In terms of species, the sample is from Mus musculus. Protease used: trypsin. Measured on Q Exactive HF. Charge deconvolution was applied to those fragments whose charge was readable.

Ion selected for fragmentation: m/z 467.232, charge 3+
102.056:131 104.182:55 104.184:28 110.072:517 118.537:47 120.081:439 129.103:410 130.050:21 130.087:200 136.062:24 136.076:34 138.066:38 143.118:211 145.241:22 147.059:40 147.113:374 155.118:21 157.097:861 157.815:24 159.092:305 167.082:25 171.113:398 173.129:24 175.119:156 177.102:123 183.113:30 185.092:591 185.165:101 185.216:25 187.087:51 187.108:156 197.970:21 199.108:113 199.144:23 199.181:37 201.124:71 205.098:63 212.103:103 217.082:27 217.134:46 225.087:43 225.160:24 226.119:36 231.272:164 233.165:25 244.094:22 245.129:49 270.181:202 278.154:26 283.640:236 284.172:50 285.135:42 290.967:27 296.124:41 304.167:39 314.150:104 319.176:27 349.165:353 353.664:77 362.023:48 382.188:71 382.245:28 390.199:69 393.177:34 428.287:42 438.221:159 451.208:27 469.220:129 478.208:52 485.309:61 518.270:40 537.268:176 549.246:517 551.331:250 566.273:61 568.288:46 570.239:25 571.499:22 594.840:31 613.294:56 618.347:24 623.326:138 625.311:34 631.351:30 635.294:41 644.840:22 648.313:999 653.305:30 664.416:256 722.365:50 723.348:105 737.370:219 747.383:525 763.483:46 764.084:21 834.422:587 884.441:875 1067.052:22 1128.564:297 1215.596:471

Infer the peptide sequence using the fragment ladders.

The precursor m/z of 467.232 at charge 3+ translates to a neutral mass of 1398.674 Da.

Starting from water plus a proton (19.018), the y series reads from the C-terminus:
y1 175.119: +156.101 = R
y ion 349.165: +174.046 = a mass that would fit S + S
y ion 478.208: +129.043 = E
y ion 549.246: +71.038 = A
y ion 648.313: +99.067 = V
y ion 747.383: +99.070 = V
y ion 884.441: +137.058 = H
y ion 1128.564: +244.123 = a gap that may be F + P, or L/I + M (this step gives no order)
y ion 1215.596: +87.032 = S
Last y -> MH+ (whole peptide): 184.09 = a gap that may be P + S (this step gives no order)

b-ion series, N-terminus onward, starting at 1.007 (a proton):
b2 185.092: +184.085 = a gap that may be P + S (this step gives no order)
b ion 653.305: +468.213 = unidentified residues

Sequence with mass gaps: <184.085>S<244.123>HVVAE<174.046>R.

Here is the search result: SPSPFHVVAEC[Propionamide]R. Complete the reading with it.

184.085 Da is SP, whose residues add up to 184.085.
244.123 Da is PF, whose residues add up to 244.121.
174.046 Da is C[Propionamide], whose residues add up to 174.046.
Total: 1398.671 Da calculated, 1398.674 Da from the precursor.

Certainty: high
Peak assignments: {"imm. E": 102.056, "imm. H": 110.072, "imm. F": 120.081, "int VA-CO": 143.118, "a2": 157.097, "b2-H2O": 167.082, "int VA": 171.113, "y1": 175.119, "b2": 185.092, "int VV": 199.144, "int PF-CO": 217.134, "int PF": 245.129, "int VVA": 270.181, "int FH": 285.135, "y2": 349.165, "int PFH": 382.188, "y11+++": 438.221, "int SPFH": 469.220, "y3": 478.208, "y4": 549.246, "int PSPFH": 566.273, "b11++": 613.294, "a6": 625.311, "b6-H2O": 635.294, "y5": 648.313, "b6": 653.305, "y6": 747.383, "y7": 884.441, "y9": 1128.564, "y10": 1215.596}